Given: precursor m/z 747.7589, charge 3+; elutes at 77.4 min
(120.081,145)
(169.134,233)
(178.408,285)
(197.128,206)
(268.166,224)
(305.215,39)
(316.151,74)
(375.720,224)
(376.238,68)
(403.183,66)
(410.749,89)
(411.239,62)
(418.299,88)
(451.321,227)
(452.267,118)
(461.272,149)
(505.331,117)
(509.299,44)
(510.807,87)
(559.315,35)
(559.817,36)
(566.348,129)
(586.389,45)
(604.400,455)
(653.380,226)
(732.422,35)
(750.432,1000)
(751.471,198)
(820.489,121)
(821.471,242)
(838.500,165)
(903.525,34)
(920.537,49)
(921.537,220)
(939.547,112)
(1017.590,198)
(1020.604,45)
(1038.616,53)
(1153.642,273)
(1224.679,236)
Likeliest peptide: (tmtpro)-LSVFSTVDAPVAPSDK(tmtpro)
Reliability: 0.99
PTMs: a TMTpro tag on the N-terminus and a TMTpro tag on K16 | Chemical formula: C89[13C]14H167N19[15N]4O31 | Monoisotopic mass: 2240.2549 Da | Error: -0.0 ppm | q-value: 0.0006 | Order taken from the database: none
Explained peaks:
y1: 451.321
y2: 566.348
y3: 653.380
y4: 750.432
y4++: 375.720
y5: 821.471
y5++: 411.239
y6: 920.537
y7: 1017.590
y7++: 509.299
b1: 418.299
b2: 505.331
b3: 604.400
b4: 751.471
b5: 838.500
b6: 939.547
b7: 1038.616
b8: 1153.642
b9: 1224.679
y4-H2O: 732.422
b3-H2O: 586.389
b5-H2O: 820.489
b6-H2O: 921.537
b7-H2O: 1020.604
PV-CO internal: 169.134
PV internal: 197.128
APV internal: 268.166
TVD internal: 316.151
STVD internal: 403.183
immonium F: 120.081
whole tag: 305.215

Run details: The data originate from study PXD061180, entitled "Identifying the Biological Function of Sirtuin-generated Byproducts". The sample was obtained from Homo sapiens. The study asks whether O-acetyl-ADP-ribose, a byproduct of sirtuin deacetylation, and related metabolites bind proteins. HCT116 cell lysates were treated with water or each metabolite, heated over a temperature gradient, and the soluble proteome was quantified in one TMTpro multiplex using a proteome integral solubility (PISA) assay. The runs are basic reversed-phase fractions of that single multiplex. Sample details: strain: HCT116; material: cell lysate; extract: soluble fraction after 48-58 °C heat gradient; multiplexed treatments: water control, O-acetyl-ADP-ribose, ADP-ribose, nicotinamide, NAD, AMP (1 mM each). Protein digestion was performed with trypsin. Data were collected with HCD fragmentation on Orbitrap Fusion Lumos.